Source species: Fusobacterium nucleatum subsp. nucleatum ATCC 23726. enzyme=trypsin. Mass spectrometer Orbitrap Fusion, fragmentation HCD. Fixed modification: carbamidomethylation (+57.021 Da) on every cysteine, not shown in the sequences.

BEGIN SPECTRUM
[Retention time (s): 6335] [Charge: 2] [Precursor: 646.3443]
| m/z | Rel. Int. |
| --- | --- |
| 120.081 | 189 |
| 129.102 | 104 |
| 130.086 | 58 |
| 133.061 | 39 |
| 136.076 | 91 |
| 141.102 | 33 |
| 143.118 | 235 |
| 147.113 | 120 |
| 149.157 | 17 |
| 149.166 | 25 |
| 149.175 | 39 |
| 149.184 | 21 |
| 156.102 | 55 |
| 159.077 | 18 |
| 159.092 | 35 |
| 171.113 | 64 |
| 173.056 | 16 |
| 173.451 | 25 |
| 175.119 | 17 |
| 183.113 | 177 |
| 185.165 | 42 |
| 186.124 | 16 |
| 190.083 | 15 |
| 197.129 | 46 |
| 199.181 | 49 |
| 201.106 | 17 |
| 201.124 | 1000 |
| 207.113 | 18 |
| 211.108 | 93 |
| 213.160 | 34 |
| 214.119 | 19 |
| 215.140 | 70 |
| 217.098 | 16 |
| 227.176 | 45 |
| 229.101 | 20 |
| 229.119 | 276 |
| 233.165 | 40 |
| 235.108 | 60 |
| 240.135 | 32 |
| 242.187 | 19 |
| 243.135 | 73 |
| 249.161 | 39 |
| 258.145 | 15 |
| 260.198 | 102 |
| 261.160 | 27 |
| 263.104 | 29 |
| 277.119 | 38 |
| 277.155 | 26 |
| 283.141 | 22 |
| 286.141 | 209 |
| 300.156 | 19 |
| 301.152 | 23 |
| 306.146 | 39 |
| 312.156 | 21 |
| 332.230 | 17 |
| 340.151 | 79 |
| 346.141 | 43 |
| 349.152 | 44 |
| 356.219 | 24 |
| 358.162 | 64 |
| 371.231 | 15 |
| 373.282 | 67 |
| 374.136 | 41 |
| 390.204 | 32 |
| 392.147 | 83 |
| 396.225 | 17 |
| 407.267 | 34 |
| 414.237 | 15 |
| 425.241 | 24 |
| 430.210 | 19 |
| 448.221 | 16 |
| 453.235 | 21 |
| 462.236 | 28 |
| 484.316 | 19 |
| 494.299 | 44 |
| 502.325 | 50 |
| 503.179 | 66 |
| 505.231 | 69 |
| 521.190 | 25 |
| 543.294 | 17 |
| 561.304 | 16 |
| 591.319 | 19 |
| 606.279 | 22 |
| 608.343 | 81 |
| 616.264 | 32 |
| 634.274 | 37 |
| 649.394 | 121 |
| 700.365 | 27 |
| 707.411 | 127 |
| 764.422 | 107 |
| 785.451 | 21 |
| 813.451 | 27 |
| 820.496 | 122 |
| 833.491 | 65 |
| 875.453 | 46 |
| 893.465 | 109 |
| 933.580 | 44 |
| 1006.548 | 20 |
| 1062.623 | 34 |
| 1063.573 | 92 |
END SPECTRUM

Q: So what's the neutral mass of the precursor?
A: The calculation (m/z − 1.00728) × 2 returns 1290.674 Da.

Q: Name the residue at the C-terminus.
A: It is lysine (K).

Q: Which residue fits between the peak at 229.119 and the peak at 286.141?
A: A gap of 57.022 fits glycine (G), residue mass 57.021.

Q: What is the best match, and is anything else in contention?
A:
1. DIGIEN[Deamidated]FELIK, probability 99%

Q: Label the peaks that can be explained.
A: y1 at 147.113, y2 at 260.198, y3 at 373.282, y4 at 502.325, y5 at 649.394, y6 at 764.422, y7 at 893.465, y8 at 1006.548, y9 at 1063.573, b2 at 229.119, b3 at 286.141, y1-H2O at 129.102, y1-NH3 at 130.086, y2-H2O at 242.187, y4-H2O at 484.316, y7-H2O at 875.453, b2-H2O at 211.108, a2 at 201.124, a3 at 258.145, int IG-CO at 143.118, int IG at 171.113, int LI-CO at 199.181, int IE-CO at 215.140, int LI at 227.176, int N[Deamidated]F-CO at 235.108, int IE at 243.135, int N[Deamidated]F at 263.104, int FE at 277.119, int GIE at 300.156, int IEN[Deamidated]-H2O at 340.151, int ELI at 356.219, int IEN[Deamidated] at 358.162, int EN[Deamidated]F-H2O at 374.136, int FEL at 390.204, int EN[Deamidated]F at 392.147, int IEN[Deamidated]F at 505.231, int EN[Deamidated]FE at 521.190, imm F at 120.081